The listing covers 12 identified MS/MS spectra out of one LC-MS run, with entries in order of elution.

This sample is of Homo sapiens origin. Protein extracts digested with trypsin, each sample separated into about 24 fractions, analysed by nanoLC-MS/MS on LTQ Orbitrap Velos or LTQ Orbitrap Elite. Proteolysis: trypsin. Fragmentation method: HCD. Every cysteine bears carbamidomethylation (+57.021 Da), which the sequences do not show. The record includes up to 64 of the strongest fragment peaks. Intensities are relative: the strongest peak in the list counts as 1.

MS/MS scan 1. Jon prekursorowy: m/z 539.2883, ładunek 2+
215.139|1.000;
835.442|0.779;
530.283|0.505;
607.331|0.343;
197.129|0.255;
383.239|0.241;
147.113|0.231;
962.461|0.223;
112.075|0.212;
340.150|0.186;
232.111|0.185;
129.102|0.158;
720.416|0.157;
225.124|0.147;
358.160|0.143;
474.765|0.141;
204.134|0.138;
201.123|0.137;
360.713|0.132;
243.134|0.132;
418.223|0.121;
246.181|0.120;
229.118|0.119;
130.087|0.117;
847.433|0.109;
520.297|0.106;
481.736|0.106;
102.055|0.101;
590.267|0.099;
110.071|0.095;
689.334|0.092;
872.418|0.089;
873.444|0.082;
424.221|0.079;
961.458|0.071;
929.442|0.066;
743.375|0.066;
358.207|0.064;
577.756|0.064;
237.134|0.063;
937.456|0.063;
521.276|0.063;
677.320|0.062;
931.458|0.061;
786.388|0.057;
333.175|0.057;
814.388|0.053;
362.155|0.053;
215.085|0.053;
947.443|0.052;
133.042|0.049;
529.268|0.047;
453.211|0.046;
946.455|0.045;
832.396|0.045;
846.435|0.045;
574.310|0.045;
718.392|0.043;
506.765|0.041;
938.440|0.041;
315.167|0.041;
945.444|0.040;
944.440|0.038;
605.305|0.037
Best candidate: EIDISHHVK (high)
Error: +0.5 ppm
Explained intensity: 66%
Bonds covered: 8 of 8
Taxon: Homo sapiens
Precursor neutral mass: 1076.562 Da
Order not fixed by the main ion series: none
Fragment ions:
102.055,a1
110.071,H immonium
129.102,y1-H2O
130.087,y1-NH3
147.113,y1
201.123,internal IS
215.139,a2
225.124,b2-H2O
229.118,internal ID
237.134,internal HV
243.134,b2
246.181,y2
340.150,b3-H2O
358.160,b3
360.713,y6++
362.155,internal SHH
383.239,y3
418.223,y7++
453.211,internal DISH
474.765,y8++
520.297,y4
530.283,precursor-H2O++
607.331,y5
677.320,b6-H2O
720.416,y6
814.388,b7-H2O
832.396,b7
835.442,y7
931.458,b8

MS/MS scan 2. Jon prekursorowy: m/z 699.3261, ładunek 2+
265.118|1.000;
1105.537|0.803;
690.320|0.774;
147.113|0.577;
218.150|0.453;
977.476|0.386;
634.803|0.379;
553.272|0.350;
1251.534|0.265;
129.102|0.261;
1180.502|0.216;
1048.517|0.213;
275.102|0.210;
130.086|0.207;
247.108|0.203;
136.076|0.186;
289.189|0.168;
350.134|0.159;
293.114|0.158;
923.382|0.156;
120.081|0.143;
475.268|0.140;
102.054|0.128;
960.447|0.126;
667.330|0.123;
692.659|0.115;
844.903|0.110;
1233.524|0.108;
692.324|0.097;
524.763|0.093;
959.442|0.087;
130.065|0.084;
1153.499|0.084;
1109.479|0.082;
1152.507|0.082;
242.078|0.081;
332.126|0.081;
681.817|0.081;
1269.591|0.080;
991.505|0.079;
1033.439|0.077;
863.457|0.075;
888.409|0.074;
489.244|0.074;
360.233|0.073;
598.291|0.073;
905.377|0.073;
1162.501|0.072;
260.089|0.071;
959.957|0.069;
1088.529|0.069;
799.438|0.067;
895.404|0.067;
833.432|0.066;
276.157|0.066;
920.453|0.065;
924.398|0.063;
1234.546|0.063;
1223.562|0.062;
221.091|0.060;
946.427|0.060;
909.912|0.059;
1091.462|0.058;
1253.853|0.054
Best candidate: EYGAGSSRDWAAK (high)
Error: +0.4 ppm
Explained intensity: 77%
Bonds covered: 10 of 12
Taxon: Homo sapiens
Precursor neutral mass: 1396.638 Da
Order not fixed by the main ion series: S7-D9
Fragment ions:
102.054,a1
129.102,y1-H2O
130.086,y1-NH3
136.076,Y immonium
147.113,y1
218.150,y2
221.091,internal YG
265.118,a2
275.102,b2-H2O
289.189,y3
293.114,b2
332.126,b3-H2O
350.134,b3
475.268,y4
489.244,y9++
524.763,y10++
553.272,y11++
634.803,y12++
690.320,precursor-H2O++
833.432,y7
905.377,b9-H2O
920.453,y8
923.382,b9
960.447,y9-NH3
977.476,y9
1048.517,y10
1091.462,b10-H2O
1105.537,y11
1109.479,b10
1152.507,a11
1162.501,b11-H2O
1180.502,b11
1233.524,b12-H2O
1251.534,b12

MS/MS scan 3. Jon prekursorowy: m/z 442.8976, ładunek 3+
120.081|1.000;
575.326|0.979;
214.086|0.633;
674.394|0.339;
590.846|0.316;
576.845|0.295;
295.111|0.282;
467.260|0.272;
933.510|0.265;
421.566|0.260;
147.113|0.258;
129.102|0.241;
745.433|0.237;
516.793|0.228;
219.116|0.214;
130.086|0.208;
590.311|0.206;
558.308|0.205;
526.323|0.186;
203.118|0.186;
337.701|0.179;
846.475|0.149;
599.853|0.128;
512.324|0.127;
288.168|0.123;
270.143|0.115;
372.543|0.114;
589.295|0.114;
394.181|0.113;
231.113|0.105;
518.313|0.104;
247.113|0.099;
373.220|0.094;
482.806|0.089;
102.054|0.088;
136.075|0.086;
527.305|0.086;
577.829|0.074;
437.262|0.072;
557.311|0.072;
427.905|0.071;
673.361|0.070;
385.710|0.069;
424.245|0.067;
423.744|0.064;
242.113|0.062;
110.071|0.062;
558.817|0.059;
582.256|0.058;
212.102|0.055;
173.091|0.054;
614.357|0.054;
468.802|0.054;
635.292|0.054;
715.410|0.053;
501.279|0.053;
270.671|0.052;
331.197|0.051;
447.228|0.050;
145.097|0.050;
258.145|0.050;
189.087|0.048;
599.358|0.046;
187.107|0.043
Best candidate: FM(ox)VSTAVGSRQK (high)
Error: -3.9 ppm
Explained intensity: 66%
Bonds covered: 8 of 11
Taxon: Homo sapiens
Precursor neutral mass: 1325.671 Da
Order not fixed by the main ion series: G8-Q11
Fragment ions:
120.081,F immonium
129.102,y1-H2O
130.086,y1-NH3
145.097,internal TA-CO
147.113,y1
173.091,internal TA
187.107,internal VS
189.087,internal ST
219.116,internal M(ox)V-CO
231.113,b2-CH4SO
247.113,internal M(ox)V
258.145,y2-NH3
288.168,y5++
295.111,b2
337.701,y6++
373.220,y7++
394.181,b3
421.566,precursor-CH4SO+++
423.744,y8++
424.245,y8++ isotope
467.260,y9++
501.279,y4-NH3
516.793,y10++
557.311,y5-H2O
558.308,y11-CH4SO++
575.326,y5
582.256,b5
589.295,b6-CH4SO
590.311,y11++
635.292,b6-H2O
674.394,y6
745.433,y7
846.475,y8
933.510,y9

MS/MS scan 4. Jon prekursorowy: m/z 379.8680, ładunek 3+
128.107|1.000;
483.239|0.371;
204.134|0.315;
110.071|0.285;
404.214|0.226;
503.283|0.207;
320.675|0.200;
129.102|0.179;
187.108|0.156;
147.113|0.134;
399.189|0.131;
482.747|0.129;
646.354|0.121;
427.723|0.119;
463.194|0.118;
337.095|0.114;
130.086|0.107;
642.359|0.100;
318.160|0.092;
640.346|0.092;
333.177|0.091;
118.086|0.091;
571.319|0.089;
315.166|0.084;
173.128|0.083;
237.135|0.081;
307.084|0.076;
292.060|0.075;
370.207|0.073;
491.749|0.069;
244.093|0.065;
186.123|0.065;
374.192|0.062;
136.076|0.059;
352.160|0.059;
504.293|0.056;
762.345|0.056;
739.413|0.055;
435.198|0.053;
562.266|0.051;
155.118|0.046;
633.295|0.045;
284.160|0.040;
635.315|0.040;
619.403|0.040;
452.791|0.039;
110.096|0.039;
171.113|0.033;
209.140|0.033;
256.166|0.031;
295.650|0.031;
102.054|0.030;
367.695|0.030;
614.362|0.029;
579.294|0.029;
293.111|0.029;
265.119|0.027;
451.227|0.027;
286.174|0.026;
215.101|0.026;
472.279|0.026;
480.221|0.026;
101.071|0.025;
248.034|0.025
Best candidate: (ac)-LQDVHVAEGK (high)
Error: -0.4 ppm
Explained intensity: 75%
Bonds covered: 9 of 9
Taxon: Homo sapiens
Precursor neutral mass: 1136.582 Da
Order not fixed by the main ion series: none
Fragment ions:
101.071,Q immonium
102.054,E immonium
110.071,H immonium
128.107,a1
129.102,y1-H2O
130.086,y1-NH3
147.113,y1
171.113,internal VA
186.123,y2-H2O
187.108,y2-NH3
204.134,y2
209.140,internal VH-CO
215.101,internal DV
237.135,internal VH
244.093,internal QD
256.166,a2
284.160,b2
315.166,y3-H2O
318.160,b5++
320.675,y6++
333.177,y3
352.160,internal DVH
367.695,b6++
370.207,y7++
374.192,precursor-NH3+++
399.189,b3
404.214,y4
427.723,y8++
451.227,internal DVHV
480.221,internal QDVH
482.747,y9-H2O++
483.239,y9-NH3++
491.749,y9++
503.283,y5
635.315,b5
640.346,y6
739.413,y7

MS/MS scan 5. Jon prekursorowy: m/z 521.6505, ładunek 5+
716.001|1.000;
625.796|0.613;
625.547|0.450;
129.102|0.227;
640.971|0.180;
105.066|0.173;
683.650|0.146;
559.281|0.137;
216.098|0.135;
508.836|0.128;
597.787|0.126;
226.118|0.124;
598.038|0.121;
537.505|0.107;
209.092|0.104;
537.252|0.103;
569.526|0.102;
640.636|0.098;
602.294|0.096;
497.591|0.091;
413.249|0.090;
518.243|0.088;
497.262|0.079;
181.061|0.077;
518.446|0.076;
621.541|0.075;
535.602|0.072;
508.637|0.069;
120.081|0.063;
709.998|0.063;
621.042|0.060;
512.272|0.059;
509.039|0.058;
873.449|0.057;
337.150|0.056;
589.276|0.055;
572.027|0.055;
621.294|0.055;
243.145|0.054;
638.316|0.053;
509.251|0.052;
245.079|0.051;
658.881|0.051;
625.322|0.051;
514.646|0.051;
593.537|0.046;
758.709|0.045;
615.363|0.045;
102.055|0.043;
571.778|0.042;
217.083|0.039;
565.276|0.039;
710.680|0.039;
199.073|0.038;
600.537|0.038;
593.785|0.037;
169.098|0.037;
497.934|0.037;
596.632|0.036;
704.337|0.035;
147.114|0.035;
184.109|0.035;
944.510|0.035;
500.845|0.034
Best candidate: SQNKPEDEADEWARRSSNLQSR as its M+1 isotope (fairly high)
Explained intensity: 32%
Bonds covered: 8 of 21
Taxon: Homo sapiens
Precursor neutral mass: 2603.216 Da (M+1 peak)
Order not fixed by the main ion series: S1-Q2, N3-K4, E11-R22
Fragment ions:
102.055,E immonium
199.073,b2-NH3
216.098,b2
243.145,y4-H2O++
497.262,y12+++
535.602,y13+++
559.281,y14+++
602.294,y15+++
640.636,y16+++
640.971,y16+++ isotope
683.650,y17+++
716.001,y18+++

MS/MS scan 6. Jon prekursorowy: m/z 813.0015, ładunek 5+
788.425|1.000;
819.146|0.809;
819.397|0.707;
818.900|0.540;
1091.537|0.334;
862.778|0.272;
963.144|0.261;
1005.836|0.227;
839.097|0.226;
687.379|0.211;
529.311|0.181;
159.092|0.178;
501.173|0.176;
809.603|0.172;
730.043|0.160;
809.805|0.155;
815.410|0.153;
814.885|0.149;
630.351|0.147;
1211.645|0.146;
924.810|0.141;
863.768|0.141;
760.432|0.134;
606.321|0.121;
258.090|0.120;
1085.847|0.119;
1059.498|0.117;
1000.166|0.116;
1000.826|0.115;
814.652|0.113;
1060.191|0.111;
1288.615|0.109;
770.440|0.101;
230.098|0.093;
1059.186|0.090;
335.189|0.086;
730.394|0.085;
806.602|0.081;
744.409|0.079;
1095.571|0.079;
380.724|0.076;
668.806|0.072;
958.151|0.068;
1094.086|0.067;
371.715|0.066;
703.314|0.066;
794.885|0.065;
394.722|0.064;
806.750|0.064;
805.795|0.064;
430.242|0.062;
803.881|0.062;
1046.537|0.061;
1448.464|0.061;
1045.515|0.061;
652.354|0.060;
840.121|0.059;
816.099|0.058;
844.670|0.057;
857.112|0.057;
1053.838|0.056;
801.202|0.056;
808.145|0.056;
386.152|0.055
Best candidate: RATTVTGTPCQDWAAQEPHRHSIFTPETNPRAGLEK as its M+1 isotope (fairly high)
Explained intensity: 50%
Bonds covered: 18 of 35
Taxon: Homo sapiens
Precursor neutral mass: 4059.971 Da (M+1 peak)
Order not fixed by the main ion series: R1-T4, Q16-E17, P18-H19, R20-I23, F24-T25, P26-T28, P30-K36
Fragment ions:
159.092,W immonium
230.098,internal PC-CO
258.090,internal PC
335.189,b7-H2O++
386.152,internal PCQ
394.722,b8++
430.242,b4
529.311,b5
606.321,y11++
630.351,b6
687.379,b7
703.314,b19+++
730.394,y13++
760.432,a8
770.440,y7
788.425,b8
815.410,y21+++
839.097,y22+++
862.778,y23+++
924.810,y24+++
963.144,y25+++
1005.836,y26+++
1045.515,b10
1059.186,y27+++
1059.498,b28+++
1091.537,y28+++
1094.086,y19++
1211.645,y11
1288.615,b12

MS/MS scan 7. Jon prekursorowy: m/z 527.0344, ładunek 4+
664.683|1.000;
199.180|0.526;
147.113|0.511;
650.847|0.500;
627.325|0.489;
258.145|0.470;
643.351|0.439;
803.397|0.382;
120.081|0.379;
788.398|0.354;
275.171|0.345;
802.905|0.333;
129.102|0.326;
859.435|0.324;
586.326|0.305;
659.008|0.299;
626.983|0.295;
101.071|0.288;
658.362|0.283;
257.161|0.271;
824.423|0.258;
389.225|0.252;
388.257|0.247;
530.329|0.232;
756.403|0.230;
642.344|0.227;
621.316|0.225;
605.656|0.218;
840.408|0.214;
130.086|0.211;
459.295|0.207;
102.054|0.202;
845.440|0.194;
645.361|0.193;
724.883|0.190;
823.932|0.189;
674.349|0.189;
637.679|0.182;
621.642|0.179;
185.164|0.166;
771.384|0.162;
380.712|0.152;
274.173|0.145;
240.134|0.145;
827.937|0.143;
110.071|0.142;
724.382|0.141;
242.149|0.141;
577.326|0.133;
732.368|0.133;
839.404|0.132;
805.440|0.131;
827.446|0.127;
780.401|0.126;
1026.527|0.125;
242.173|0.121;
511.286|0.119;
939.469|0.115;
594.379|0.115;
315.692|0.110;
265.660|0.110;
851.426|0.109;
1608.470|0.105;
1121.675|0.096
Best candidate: LLRM(ox)QFEQREIDAALQK (high)
Error: -0.7 ppm
Explained intensity: 58%
Bonds covered: 13 of 16
Taxon: Homo sapiens
Precursor neutral mass: 2104.108 Da
Order not fixed by the main ion series: R3-M4, Q8-E10
Fragment ions:
101.071,Q immonium
102.054,E immonium
120.081,F immonium
129.102,y1-H2O
130.086,y1-NH3
147.113,y1
199.180,a2
242.149,internal LQ
257.161,y2-H2O
258.145,y2-NH3
265.660,b4++
275.171,y2
388.257,y3
459.295,y4
530.329,y5
577.326,y10-H2O++
586.326,y10++
626.983,y15+++
642.344,y11-NH3++
645.361,y6
650.847,y11++
658.362,b5
664.683,y16+++
674.349,b10++
724.382,y12++
724.883,y12++ isotope
788.398,b12++
805.440,b6
823.932,b13++
859.435,b14++

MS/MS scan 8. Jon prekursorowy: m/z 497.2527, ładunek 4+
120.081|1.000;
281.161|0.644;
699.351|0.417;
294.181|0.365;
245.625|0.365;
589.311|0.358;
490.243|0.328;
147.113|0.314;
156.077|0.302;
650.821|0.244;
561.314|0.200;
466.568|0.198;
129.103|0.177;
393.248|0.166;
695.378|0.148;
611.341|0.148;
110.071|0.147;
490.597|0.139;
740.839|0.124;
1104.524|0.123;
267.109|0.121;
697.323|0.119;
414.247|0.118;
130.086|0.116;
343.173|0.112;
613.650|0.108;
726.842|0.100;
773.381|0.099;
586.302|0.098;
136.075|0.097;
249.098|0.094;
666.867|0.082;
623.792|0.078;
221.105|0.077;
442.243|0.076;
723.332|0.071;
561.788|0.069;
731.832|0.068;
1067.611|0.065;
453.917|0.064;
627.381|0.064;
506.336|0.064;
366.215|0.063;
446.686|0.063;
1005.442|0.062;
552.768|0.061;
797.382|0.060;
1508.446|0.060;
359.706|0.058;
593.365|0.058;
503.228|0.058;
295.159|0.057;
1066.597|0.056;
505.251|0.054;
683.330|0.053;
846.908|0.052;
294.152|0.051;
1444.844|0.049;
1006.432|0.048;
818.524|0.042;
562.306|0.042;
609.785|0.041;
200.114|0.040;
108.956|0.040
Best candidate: FARDVPEDRCFSIVFK (high)
Error: -0.6 ppm
Explained intensity: 59%
Bonds covered: 11 of 15
Taxon: Homo sapiens
Precursor neutral mass: 1984.982 Da
Order not fixed by the main ion series: A2-D4, D8-C10
Fragment ions:
120.081,F immonium
129.103,y1-H2O
130.086,y1-NH3
147.113,y1
245.625,b4++
294.181,y2
295.159,b5++
343.173,internal ARD
393.248,y3
442.243,internal ARDV
466.568,y11+++
490.243,b4
506.336,y4
561.314,a5
586.302,y9++
589.311,b5
593.365,y5
613.650,y15+++
623.792,b10++
650.821,y10++
697.323,b11++
699.351,y11++
731.832,b12-H2O++
740.839,b12++
797.382,b13++
846.908,b14++

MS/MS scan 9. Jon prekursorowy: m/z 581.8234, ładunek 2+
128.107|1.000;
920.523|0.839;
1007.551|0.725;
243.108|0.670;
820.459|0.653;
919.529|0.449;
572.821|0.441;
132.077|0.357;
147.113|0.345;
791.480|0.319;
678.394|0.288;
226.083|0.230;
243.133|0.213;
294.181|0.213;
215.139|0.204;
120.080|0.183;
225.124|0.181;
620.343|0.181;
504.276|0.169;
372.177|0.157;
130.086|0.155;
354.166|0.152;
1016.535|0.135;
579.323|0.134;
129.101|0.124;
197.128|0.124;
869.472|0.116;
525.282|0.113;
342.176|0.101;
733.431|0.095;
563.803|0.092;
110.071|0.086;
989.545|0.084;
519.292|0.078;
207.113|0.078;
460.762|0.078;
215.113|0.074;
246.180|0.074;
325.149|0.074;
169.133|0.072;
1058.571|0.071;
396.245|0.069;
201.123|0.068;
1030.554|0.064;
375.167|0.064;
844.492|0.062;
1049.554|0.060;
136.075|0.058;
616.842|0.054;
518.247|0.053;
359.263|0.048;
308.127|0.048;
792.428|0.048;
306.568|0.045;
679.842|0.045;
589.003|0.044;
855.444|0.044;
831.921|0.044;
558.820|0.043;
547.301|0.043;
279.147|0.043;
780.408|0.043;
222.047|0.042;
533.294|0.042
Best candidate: (ac)-LSEIVREFK (high)
Error: -6.1 ppm
Explained intensity: 57%
Bonds covered: 7 of 8
Precursor neutral mass: 1161.632 Da
Order not fixed by the main ion series: R6-E7
Fragment ions:
120.080,F immonium
128.107,a1
129.101,y1-H2O
130.086,y1-NH3
147.113,y1
215.139,a2
225.124,b2-H2O
243.133,b2
294.181,y2
354.166,b3-H2O
372.177,b3
396.245,y6++
460.762,y7++
504.276,y8++
572.821,precursor-H2O++
579.323,y4
678.394,y5
791.480,y6
869.472,b7
920.523,y7
989.545,y8-H2O
1007.551,y8
1016.535,b8

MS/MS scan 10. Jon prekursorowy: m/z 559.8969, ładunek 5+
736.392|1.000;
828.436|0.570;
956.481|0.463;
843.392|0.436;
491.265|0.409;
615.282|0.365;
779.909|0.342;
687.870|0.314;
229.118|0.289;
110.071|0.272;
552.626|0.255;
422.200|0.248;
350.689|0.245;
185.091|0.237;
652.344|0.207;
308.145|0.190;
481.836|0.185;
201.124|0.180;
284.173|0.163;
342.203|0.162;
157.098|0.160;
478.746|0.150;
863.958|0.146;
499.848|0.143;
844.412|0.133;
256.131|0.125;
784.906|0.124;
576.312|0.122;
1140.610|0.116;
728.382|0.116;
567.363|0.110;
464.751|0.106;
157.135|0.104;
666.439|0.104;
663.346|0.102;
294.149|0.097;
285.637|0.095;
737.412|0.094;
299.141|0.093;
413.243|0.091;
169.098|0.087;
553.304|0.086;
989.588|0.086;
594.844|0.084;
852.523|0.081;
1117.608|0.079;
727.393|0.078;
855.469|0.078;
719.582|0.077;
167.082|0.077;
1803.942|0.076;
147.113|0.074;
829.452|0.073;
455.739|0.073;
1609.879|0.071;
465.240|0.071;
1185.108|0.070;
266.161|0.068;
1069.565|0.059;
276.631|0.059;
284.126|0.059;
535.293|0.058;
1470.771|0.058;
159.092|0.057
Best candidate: DQRNTLDLIAPSPADAQHWVLGLHK (high)
Error: -1.2 ppm
Explained intensity: 78%
Bonds covered: 17 of 24
Taxon: Homo sapiens
Precursor neutral mass: 2794.448 Da
Order not fixed by the main ion series: D1-T5, Q17-H18, L21-L23
Fragment ions:
110.071,H immonium
147.113,y1
157.098,internal PS-CO
159.092,W immonium
167.082,internal PS-H2O
169.098,internal AP
185.091,internal PS
201.124,internal LD-CO
229.118,internal LD
256.131,internal APS
266.161,y2-H2O
284.126,internal PAD
284.173,y2
299.141,b5-H2O++
308.145,b5++
342.203,internal LDL
413.243,internal DLIA
422.200,b7++
478.746,b8++
491.265,y13+++
535.293,b9++
552.626,y15+++
567.363,y5
576.312,y16+++
594.844,y10++
615.282,b5
652.344,y11++
666.439,y6
687.870,y12++
727.393,y13-H2O++
728.382,b6
736.392,y13++
779.909,y14++
828.436,y15++
843.392,b7
852.523,y7
863.958,y16++
956.481,b8
1069.565,b9
1117.608,y9
1140.610,b10

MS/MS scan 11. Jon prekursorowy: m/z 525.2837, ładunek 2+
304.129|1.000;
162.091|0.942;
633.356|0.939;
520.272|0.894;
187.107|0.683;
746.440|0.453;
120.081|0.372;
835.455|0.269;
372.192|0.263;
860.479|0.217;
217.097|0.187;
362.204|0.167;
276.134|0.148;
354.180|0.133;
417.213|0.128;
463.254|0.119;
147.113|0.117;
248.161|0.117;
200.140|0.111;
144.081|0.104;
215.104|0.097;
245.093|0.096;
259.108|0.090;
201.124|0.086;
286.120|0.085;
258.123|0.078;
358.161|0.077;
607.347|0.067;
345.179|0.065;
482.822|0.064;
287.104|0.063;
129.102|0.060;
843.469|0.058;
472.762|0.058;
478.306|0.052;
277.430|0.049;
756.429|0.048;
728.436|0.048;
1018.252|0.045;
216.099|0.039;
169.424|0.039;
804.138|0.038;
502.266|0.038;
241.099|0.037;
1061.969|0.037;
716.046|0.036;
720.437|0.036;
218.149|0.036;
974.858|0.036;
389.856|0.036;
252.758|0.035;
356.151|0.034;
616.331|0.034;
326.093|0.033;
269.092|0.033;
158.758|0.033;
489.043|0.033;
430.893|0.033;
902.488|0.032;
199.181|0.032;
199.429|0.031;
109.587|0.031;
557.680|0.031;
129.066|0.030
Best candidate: (ac)-FNILGTNTK (high)
Error: -2.3 ppm
Explained intensity: 64%
Bonds covered: 8 of 8
Taxon: Homo sapiens
Precursor neutral mass: 1048.553 Da
Order not fixed by the main ion series: none
Fragment ions:
120.081,F immonium
129.102,y1-H2O
147.113,y1
162.091,a1
216.099,internal TN
248.161,y2
276.134,a2
286.120,b2-H2O
287.104,b2-NH3
304.129,b2
345.179,y3-NH3
362.204,y3
417.213,b3
463.254,y4
502.266,y5-H2O
520.272,y5
616.331,y6-NH3
633.356,y6
728.436,y7-H2O
746.440,y7
860.479,y8

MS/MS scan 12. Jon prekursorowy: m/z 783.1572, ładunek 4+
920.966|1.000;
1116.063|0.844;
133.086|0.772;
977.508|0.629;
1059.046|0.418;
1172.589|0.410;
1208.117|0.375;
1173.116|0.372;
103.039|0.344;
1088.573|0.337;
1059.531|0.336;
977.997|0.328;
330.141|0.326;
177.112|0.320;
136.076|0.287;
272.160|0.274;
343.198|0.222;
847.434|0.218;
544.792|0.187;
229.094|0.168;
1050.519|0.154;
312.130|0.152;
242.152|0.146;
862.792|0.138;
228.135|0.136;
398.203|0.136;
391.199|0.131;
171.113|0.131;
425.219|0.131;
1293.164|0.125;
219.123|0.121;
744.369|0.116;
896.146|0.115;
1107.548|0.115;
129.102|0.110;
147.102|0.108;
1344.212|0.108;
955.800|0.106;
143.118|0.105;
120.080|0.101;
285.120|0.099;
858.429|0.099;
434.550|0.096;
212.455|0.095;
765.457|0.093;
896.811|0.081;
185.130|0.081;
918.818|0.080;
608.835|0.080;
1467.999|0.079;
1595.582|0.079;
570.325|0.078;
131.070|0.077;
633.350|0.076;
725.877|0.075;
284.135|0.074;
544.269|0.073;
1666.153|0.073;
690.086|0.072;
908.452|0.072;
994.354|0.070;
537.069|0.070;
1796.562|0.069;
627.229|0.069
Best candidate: GGNTLTGLALNYIFENSFKPEAGSRTGVSK as its M+1 isotope (fairly high)
Explained intensity: 62%
Bonds covered: 14 of 29
Taxon: Homo sapiens
Precursor neutral mass: 3128.600 Da (M+1 peak)
Order not fixed by the main ion series: G1-N3, G7-L8, E15-N16, S17-F18, P20-K30
Fragment ions:
120.080,F immonium
129.102,y1-H2O
136.076,Y immonium
143.118,internal GL-CO
171.113,internal GL
185.130,internal LA
228.135,internal LN
229.094,b3
242.152,internal GLA
272.160,internal LTG
312.130,b4-H2O
330.141,b4
343.198,internal TGLA
391.199,internal LNY
425.219,b5-H2O
544.269,b6
544.792,y11++
608.835,y12++
725.877,y14++
744.369,y20+++
847.434,y16++
896.146,y25+++
920.966,y17++
977.508,y18++
1050.519,y19-NH3++
1059.046,y19++
1088.573,y11
1107.548,y20-NH3++
1116.063,y20++
1172.589,y21++
1208.117,y22++
1293.164,y24++